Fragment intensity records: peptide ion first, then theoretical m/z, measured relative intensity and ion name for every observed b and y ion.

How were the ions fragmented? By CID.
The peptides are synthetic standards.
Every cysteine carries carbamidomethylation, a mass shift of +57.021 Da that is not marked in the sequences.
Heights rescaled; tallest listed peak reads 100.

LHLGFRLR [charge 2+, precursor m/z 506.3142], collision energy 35
1) 175.119 : 20 = y(1)
2) 211.132 : 1 = b(4)++
3) 251.150 : 100 = b(2)
4) 288.203 : 12 = y(2)
5) 296.190 : 1 = y(4)++
6) 324.701 : 3 = y(5)++
7) 362.716 : 2 = b(6)++
8) 364.234 : 49 = b(3)
9) 381.243 : 29 = y(6)++
10) 421.256 : 8 = b(4)
11) 444.304 : 6 = y(3)
12) 449.772 : 58 = y(7)++
13) 568.324 : 6 = b(5)
14) 591.373 : 12 = y(4)
15) 648.394 : 47 = y(5)
16) 724.425 : 14 = b(6)
17) 761.478 : 62 = y(6)
18) 837.509 : 27 = b(7)
19) 898.537 : 1 = y(7)

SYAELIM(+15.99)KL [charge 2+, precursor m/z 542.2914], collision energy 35
1) 251.103 : 23 = b(2)
2) 260.197 : 9 = y(2)
3) 317.204 : 1 = y(5)++
4) 322.140 : 11 = b(3)
5) 407.232 : 18 = y(3)
6) 417.244 : 4 = y(7)++
7) 451.182 : 14 = b(4)
8) 476.744 : 100 = b(8)++
9) 498.775 : 4 = y(8)++
10) 520.316 : 30 = y(4)
11) 564.266 : 17 = b(5)
12) 633.400 : 17 = y(5)
13) 677.350 : 22 = b(6)
14) 762.443 : 19 = y(6)
15) 824.386 : 19 = b(7)
16) 833.480 : 52 = y(7)
17) 952.481 : 32 = b(8)
18) 996.543 : 1 = y(8)

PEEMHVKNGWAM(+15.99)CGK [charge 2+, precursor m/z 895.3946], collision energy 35
1) 356.145 : 11 = b(3)
2) 364.165 : 18 = y(3)
3) 413.173 : 2 = y(7)++
4) 426.208 : 1 = b(7)++
5) 470.194 : 3 = y(8)++
6) 483.229 : 1 = b(8)++
7) 487.186 : 10 = b(4)
8) 511.200 : 15 = y(4)
9) 534.242 : 1 = y(9)++
10) 582.237 : 20 = y(5)
11) 583.776 : 1 = y(10)++
12) 624.245 : 52 = b(5)
13) 640.298 : 3 = b(11)++
14) 652.305 : 8 = y(11)++
15) 713.816 : 5 = b(12)++
16) 717.826 : 16 = y(12)++
17) 723.313 : 100 = b(6)
18) 768.317 : 10 = y(6)
19) 782.347 : 45 = y(13)++
20) 793.831 : 11 = b(13)++
21) 822.342 : 13 = b(14)++
22) 825.338 : 27 = y(7)
23) 846.868 : 14 = y(14)++
24) 851.408 : 59 = b(7)
25) 939.381 : 45 = y(8)
26) 965.451 : 10 = b(8)
27) 1022.472 : 9 = b(9)
28) 1067.476 : 74 = y(9)
29) 1166.545 : 43 = y(10)
30) 1208.552 : 25 = b(10)
31) 1279.589 : 18 = b(11)
32) 1303.603 : 24 = y(11)
33) 1426.624 : 12 = b(12)
34) 1434.644 : 5 = y(12)
35) 1563.687 : 1 = y(13)
36) 1643.676 : 1 = b(14)
37) 1692.729 : 1 = y(14)

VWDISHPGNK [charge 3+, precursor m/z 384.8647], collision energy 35
1) 131.081 : 1 = y(2)++
2) 147.113 : 1 = y(1)
3) 208.119 : 1 = y(4)++
4) 261.156 : 1 = y(2)
5) 276.648 : 1 = y(5)++
6) 286.155 : 16 = b(2)
7) 318.177 : 1 = y(3)
8) 320.164 : 4 = y(6)++
9) 369.682 : 3 = b(6)++
10) 376.706 : 8 = y(7)++
11) 401.182 : 2 = b(3)
12) 415.230 : 7 = y(4)
13) 418.208 : 1 = b(7)++
14) 434.220 : 100 = y(8)++
15) 446.719 : 1 = b(8)++
16) 503.741 : 1 = b(9)++
17) 514.266 : 1 = b(4)
18) 527.259 : 25 = y(9)++
19) 552.289 : 1 = y(5)
20) 601.298 : 1 = b(5)
21) 639.321 : 5 = y(6)
22) 738.357 : 1 = b(6)
23) 752.405 : 1 = y(7)
24) 867.432 : 1 = y(8)

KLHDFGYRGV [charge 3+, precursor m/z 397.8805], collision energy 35
1) 118.086 : 1 = y(1)
2) 166.108 : 1 = y(3)++
3) 175.108 : 1 = y(2)
4) 190.126 : 1 = b(3)++
5) 242.186 : 1 = b(2)
6) 247.640 : 19 = y(4)++
7) 276.150 : 5 = y(5)++
8) 321.174 : 33 = b(5)++
9) 331.209 : 9 = y(3)
10) 349.685 : 47 = y(6)++
11) 379.245 : 9 = b(3)
12) 407.198 : 4 = y(7)++
13) 431.216 : 2 = b(7)++
14) 475.728 : 9 = y(8)++
15) 494.272 : 39 = y(4)
16) 509.267 : 1 = b(8)++
17) 532.270 : 32 = y(9)++
18) 537.778 : 2 = b(9)++
19) 551.294 : 100 = y(5)
20) 641.341 : 1 = b(5)
21) 698.362 : 24 = y(6)
22) 813.389 : 4 = y(7)
23) 861.425 : 1 = b(7)
24) 950.448 : 1 = y(8)
25) 1063.532 : 1 = y(9)

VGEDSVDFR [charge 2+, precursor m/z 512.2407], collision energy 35
1) 157.097 : 11 = b(2)
2) 175.119 : 5 = y(1)
3) 286.140 : 17 = b(3)
4) 312.161 : 1 = y(5)++
5) 322.187 : 100 = y(2)
6) 401.167 : 38 = b(4)
7) 434.196 : 14 = y(7)++
8) 437.214 : 74 = y(3)
9) 462.707 : 7 = y(8)++
10) 488.199 : 15 = b(5)
11) 536.283 : 38 = y(4)
12) 587.267 : 10 = b(6)
13) 623.315 : 62 = y(5)
14) 702.294 : 53 = b(7)
15) 738.342 : 79 = y(6)
16) 849.362 : 8 = b(8)
17) 867.384 : 36 = y(7)
18) 924.406 : 60 = y(8)

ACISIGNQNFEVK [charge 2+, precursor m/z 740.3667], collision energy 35
1) 232.075 : 6 = b(2)
2) 246.181 : 5 = y(2)
3) 345.159 : 10 = b(3)
4) 375.224 : 6 = y(3)
5) 432.191 : 6 = b(4)
6) 468.233 : 1 = y(8)++
7) 522.292 : 11 = y(4)
8) 524.775 : 1 = y(9)++
9) 545.275 : 9 = b(5)
10) 568.291 : 1 = y(10)++
11) 602.297 : 4 = b(6)
12) 624.833 : 15 = y(11)++
13) 636.335 : 11 = y(5)
14) 704.848 : 4 = y(12)++
15) 716.340 : 2 = b(7)
16) 764.394 : 5 = y(6)
17) 844.398 : 3 = b(8)
18) 878.437 : 15 = y(7)
19) 935.458 : 100 = y(8)
20) 958.441 : 4 = b(9)
21) 1048.542 : 20 = y(9)
22) 1105.510 : 6 = b(10)
23) 1135.574 : 44 = y(10)
24) 1234.552 : 6 = b(11)
25) 1248.658 : 10 = y(11)
26) 1333.620 : 11 = b(12)

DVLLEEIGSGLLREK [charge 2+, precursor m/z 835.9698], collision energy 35
1) 276.155 : 2 = y(2)
2) 328.187 : 16 = b(3)
3) 401.743 : 1 = y(7)++
4) 430.253 : 1 = y(8)++
5) 432.257 : 9 = y(3)
6) 441.271 : 8 = b(4)
7) 486.795 : 3 = y(9)++
8) 545.341 : 12 = y(4)
9) 551.317 : 4 = y(10)++
10) 570.313 : 9 = b(5)
11) 615.838 : 9 = y(11)++
12) 658.425 : 6 = y(5)
13) 672.380 : 21 = y(12)++
14) 698.396 : 3 = b(13)++
15) 699.356 : 24 = b(6)
16) 715.446 : 24 = y(6)
17) 728.922 : 50 = y(13)++
18) 762.917 : 1 = b(14)++
19) 778.456 : 36 = y(14)++
20) 802.478 : 27 = y(7)
21) 812.440 : 8 = b(7)
22) 859.500 : 100 = y(8)
23) 869.461 : 4 = b(8)
24) 956.494 : 4 = b(9)
25) 972.584 : 51 = y(9)
26) 1013.515 : 3 = b(10)
27) 1101.626 : 43 = y(10)
28) 1126.599 : 2 = b(11)
29) 1230.669 : 44 = y(11)
30) 1239.683 : 1 = b(12)
31) 1343.753 : 16 = y(12)
32) 1395.784 : 7 = b(13)
33) 1456.837 : 3 = y(13)
34) 1524.827 : 7 = b(14)

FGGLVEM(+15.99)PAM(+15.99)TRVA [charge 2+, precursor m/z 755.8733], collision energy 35
1) 262.119 : 5 = b(3)
2) 345.224 : 4 = y(3)
3) 375.203 : 7 = b(4)
4) 381.202 : 3 = y(7)++
5) 446.272 : 18 = y(4)
6) 474.271 : 11 = b(5)
7) 519.241 : 3 = y(9)++
8) 593.308 : 9 = y(5)
9) 603.314 : 15 = b(6)
10) 625.318 : 7 = y(11)++
11) 653.828 : 15 = y(12)++
12) 661.815 : 19 = b(12)++
13) 664.345 : 6 = y(6)
14) 682.339 : 5 = y(13)++
15) 711.349 : 100 = b(13)++
16) 750.349 : 1 = b(7)
17) 761.397 : 22 = y(7)
18) 847.402 : 4 = b(8)
19) 908.433 : 30 = y(8)
20) 918.439 : 5 = b(9)
21) 1037.475 : 46 = y(9)
22) 1065.474 : 8 = b(10)
23) 1136.544 : 15 = y(10)
24) 1166.522 : 2 = b(11)
25) 1249.628 : 1 = y(11)
26) 1306.649 : 1 = y(12)
27) 1322.623 : 1 = b(12)
28) 1363.671 : 1 = y(13)

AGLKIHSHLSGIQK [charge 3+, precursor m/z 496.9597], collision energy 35
1) 147.113 : 7 = y(1)
2) 223.142 : 3 = y(4)++
3) 242.150 : 7 = b(3)
4) 242.168 : 7 = b(5)++
5) 275.171 : 7 = y(2)
6) 310.698 : 7 = b(6)++
7) 323.200 : 5 = y(6)++
8) 354.214 : 7 = b(7)++
9) 370.245 : 6 = b(4)
10) 388.255 : 7 = y(3)
11) 391.730 : 28 = y(7)++
12) 422.743 : 28 = b(8)++
13) 435.246 : 50 = y(8)++
14) 445.277 : 19 = y(4)
15) 479.285 : 100 = b(9)++
16) 483.329 : 19 = b(5)
17) 503.775 : 3 = y(9)++
18) 532.309 : 58 = y(5)
19) 551.312 : 28 = b(11)++
20) 560.317 : 31 = y(10)++
21) 607.854 : 47 = b(12)++
22) 620.388 : 30 = b(6)
23) 624.365 : 32 = y(11)++
24) 645.393 : 57 = y(6)
25) 671.883 : 45 = b(13)++
26) 680.907 : 22 = y(12)++
27) 707.420 : 10 = b(7)
28) 709.417 : 9 = y(13)++
29) 782.452 : 12 = y(7)
30) 844.479 : 2 = b(8)
31) 869.484 : 4 = y(8)
32) 957.563 : 2 = b(9)
33) 1006.543 : 1 = y(9)
34) 1044.595 : 1 = b(10)
35) 1101.616 : 1 = b(11)
36) 1214.700 : 1 = b(12)
37) 1247.722 : 1 = y(11)